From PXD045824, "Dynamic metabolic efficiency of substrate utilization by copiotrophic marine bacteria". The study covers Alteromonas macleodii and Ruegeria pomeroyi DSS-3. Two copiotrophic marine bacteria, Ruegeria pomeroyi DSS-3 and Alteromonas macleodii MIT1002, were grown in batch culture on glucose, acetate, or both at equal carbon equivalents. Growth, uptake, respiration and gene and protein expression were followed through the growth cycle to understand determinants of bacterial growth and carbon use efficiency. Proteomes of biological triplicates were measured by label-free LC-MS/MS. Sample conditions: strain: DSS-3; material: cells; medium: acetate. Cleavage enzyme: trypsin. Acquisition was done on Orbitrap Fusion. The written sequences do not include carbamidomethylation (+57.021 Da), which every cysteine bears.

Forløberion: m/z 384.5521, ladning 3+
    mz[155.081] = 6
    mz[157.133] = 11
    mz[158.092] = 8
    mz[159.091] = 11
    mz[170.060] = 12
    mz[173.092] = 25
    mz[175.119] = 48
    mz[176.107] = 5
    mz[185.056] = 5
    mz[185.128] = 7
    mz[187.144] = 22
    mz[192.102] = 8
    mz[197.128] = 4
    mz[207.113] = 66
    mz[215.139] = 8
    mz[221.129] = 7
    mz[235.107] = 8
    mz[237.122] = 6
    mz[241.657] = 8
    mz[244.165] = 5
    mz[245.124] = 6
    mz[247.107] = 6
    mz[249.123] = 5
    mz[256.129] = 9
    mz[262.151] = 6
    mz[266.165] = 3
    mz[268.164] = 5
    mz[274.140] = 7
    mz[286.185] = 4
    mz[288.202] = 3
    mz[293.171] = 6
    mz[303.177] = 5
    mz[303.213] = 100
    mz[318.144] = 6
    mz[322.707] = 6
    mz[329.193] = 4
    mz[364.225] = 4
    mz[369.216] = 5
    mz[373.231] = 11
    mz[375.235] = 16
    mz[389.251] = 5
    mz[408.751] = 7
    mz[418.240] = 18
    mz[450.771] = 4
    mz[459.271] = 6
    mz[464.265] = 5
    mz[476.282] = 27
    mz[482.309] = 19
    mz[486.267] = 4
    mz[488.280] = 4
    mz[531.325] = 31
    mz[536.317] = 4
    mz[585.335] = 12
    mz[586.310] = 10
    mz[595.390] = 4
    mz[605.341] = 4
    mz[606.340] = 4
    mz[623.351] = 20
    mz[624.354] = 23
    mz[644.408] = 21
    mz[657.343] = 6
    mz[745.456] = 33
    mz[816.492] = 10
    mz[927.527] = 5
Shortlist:
* AYTATLLDKR	0.99
Formula: C51H86N14O16
Share of listed intensity explained: 60%
Cleavages seen: 8 of 9
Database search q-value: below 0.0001
Protein match: Fatty oxidation complex, alpha subunit (fabJ-2, Q5LKF7)
Order taken from the database: A1-Y2
Peak assignments: y1 = 175.119, y2 = 303.213, y3 = 418.240, y4 = 531.325, y4(2+) = 266.165, y5 = 644.408, y5(2+) = 322.707, y6 = 745.456, y6(2+) = 373.231, y7 = 816.492, y7(2+) = 408.751, y8(2+) = 459.271, b2 = 235.107, y1-NH3 = 158.092, y2-NH3 = 286.185, y6-H2O(2+) = 364.225, b3-H2O = 318.144, a2 = 207.113, internal TA-H2O = 155.081, internal TA = 173.092, internal TL-CO = 187.144, internal TL-H2O = 197.128, internal TL = 215.139, internal TAT-H2O = 256.129, internal TAT = 274.140